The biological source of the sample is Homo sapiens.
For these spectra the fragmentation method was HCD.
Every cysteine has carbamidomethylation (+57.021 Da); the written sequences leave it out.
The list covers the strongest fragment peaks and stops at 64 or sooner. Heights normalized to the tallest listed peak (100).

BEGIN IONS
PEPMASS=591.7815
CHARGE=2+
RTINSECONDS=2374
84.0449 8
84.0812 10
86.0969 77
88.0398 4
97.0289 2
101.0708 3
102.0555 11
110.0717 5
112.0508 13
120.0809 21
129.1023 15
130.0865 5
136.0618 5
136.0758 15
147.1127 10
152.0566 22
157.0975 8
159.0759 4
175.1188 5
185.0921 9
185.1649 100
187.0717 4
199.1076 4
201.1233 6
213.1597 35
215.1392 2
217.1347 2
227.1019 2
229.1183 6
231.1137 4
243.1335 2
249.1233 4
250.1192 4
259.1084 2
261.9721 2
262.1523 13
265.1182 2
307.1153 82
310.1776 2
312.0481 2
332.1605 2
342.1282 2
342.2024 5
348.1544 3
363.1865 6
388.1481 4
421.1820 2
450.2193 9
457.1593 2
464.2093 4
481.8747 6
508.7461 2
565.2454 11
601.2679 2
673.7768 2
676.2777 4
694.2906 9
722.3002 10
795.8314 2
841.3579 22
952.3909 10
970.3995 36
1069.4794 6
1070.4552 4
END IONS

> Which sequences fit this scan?
LVEFEDSTDK
Confidence: 99%

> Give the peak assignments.
185.16 = a2+; 86.10 = immonium L/I; 970.40 = y8+; 213.16 = b2+; 841.36 = y7+; 120.08 = immonium F; 129.10 = y1-H2O+; 102.06 = immonium E; 565.25 = y5+; 952.39 = y8-H2O+; 147.11 = y1+; 84.08 = immonium K-NH3; 450.22 = y4+; 694.29 = y6+; 84.04 = immonium E-H2O; 229.12 = int(VE); 363.19 = y3+; 201.12 = int(VE-CO); 130.09 = y1-NH3+; 342.20 = b3+; 676.28 = y6-H2O+; 88.04 = immonium D; 421.18 = y7++

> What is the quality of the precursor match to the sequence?
Calculated m/z 591.7799 implies an error of +2.7 ppm.

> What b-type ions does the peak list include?
b2 and b3.

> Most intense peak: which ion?
Identity of m/z 185.1649: a2+ - the first 2 residues (LV), charge 1+, minus CO.

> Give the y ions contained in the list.
y1, y3, y4, y5, y6, y7 and y8.